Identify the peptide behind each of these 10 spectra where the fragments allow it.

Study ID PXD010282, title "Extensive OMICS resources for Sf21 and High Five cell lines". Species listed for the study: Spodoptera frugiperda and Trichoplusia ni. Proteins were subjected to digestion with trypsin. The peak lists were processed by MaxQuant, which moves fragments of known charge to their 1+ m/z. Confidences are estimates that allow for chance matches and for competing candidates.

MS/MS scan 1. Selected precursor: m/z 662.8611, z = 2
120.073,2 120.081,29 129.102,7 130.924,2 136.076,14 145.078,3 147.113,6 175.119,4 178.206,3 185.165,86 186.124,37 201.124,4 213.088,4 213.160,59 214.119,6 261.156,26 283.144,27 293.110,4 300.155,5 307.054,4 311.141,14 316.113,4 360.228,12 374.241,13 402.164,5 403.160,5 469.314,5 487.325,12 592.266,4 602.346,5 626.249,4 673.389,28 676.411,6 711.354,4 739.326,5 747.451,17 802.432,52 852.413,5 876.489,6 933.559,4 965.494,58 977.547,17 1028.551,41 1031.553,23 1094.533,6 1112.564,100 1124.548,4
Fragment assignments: none
Proposed sequence: unassigned

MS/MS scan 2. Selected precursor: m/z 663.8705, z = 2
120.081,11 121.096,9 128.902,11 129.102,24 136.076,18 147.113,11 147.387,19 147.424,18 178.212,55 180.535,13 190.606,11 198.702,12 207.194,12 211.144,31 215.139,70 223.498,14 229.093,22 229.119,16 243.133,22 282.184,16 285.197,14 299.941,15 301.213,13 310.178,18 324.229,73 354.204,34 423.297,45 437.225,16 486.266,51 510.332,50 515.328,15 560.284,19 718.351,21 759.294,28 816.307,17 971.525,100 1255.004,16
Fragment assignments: none
Proposed sequence: unassigned

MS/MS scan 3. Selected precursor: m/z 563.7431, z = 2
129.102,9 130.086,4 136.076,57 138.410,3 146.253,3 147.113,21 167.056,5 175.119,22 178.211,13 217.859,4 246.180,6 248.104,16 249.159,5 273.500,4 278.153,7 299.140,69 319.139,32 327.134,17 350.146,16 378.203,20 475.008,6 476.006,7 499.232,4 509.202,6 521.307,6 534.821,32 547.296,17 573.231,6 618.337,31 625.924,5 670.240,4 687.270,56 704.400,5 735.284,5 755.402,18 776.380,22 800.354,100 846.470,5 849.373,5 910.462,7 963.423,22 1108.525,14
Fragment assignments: 175.12 [y1] | 800.35 [y6] | 963.42 [y7] | 327.13 [b2] | 299.14 [a2] | 136.08 [Imm-Y]
Proposed sequence: YYETEHER 0.35 or something unlisted 0.65

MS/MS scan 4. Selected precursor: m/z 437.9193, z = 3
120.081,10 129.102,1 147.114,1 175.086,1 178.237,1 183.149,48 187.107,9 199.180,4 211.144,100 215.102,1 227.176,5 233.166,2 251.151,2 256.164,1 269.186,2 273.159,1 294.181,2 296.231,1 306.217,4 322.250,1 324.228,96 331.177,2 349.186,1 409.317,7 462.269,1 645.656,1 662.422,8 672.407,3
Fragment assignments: none
Proposed sequence: unassigned

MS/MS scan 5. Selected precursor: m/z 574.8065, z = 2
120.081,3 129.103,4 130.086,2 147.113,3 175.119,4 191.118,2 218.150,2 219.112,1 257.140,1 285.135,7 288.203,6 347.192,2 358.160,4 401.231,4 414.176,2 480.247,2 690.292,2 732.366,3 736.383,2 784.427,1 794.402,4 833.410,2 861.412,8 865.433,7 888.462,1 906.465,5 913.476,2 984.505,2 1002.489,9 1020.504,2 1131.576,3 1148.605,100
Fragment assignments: 175.12 [y1] | 288.20 [y2] | 401.23 [y6++] | 219.11 [b2] | 732.37 [b6] | 861.41 [b7] | 784.43 [y6-NH3] | 913.48 [y7-NH3] | 984.51 [y8-NH3] | 191.12 [a2] | 833.41 [a7] | 1148.61 [parent] | 120.08 [Imm-F]
Proposed sequence: FAELRDELR 0.90
Mods: none
Molecular formula: C50H81N15O16
Precursor error: -0.1 ppm
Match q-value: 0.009

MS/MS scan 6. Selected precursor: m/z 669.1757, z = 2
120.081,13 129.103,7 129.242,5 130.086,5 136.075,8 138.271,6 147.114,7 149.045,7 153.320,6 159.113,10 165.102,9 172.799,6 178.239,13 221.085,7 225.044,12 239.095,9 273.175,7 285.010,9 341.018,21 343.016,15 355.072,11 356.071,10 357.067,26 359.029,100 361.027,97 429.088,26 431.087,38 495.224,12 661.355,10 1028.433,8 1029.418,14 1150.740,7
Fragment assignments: none
Proposed sequence: no peptide assigned

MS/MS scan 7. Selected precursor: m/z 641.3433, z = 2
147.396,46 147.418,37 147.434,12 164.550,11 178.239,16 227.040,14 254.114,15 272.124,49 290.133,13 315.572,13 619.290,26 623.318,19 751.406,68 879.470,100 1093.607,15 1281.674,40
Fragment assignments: 751.41 [y6] | 879.47 [y7] | 1093.61 [y9] | 290.13 [b3] | 272.12 [b3-H2O] | 1281.67 [parent]
Proposed sequence: STTLQSTRPYK 0.90
Mods: none
Molecular formula: C55H92N16O19
Precursor error: -0.3 ppm
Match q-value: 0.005

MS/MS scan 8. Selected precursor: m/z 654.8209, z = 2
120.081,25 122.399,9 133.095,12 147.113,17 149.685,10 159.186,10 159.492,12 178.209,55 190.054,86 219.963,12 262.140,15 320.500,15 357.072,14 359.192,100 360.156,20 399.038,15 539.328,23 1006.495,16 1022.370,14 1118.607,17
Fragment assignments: none
Proposed sequence: no peptide assigned

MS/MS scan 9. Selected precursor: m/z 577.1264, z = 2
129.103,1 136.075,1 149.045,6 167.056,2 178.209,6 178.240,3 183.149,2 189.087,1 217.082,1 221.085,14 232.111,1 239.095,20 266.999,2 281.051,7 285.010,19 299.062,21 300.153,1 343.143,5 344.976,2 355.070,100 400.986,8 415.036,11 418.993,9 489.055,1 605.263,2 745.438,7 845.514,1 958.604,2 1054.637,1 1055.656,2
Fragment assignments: none
Proposed sequence: not identified

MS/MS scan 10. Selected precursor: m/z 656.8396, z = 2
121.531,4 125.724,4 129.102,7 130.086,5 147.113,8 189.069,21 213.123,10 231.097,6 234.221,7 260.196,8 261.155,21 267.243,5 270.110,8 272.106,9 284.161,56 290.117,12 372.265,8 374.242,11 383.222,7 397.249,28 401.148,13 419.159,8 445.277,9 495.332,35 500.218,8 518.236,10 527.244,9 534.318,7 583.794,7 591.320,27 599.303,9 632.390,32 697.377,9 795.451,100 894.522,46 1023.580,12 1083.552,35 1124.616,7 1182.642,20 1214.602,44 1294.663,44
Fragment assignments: none
Proposed sequence: unassigned